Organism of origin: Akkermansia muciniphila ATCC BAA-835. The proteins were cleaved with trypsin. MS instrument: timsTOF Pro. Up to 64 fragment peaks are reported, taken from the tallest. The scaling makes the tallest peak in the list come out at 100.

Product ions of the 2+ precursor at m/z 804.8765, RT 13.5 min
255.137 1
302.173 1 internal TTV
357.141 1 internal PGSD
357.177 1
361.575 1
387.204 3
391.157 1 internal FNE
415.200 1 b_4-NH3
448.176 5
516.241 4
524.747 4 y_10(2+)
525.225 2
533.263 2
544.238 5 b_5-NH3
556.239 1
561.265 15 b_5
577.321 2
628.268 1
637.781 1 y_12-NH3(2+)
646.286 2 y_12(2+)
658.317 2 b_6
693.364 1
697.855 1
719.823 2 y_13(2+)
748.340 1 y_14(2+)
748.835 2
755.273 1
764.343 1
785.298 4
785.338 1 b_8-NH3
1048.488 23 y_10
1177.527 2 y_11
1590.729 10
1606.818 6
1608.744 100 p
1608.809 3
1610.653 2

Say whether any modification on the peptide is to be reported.
Nope.

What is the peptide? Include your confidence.
1. IGFNEPGSDDTTVTR (99%)

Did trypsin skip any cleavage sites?
None were missed.

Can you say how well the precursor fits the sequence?
theoretical_mz=804.8786; error=-2.7 ppm.

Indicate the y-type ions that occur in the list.
y10, y11, y12, y13 and y14.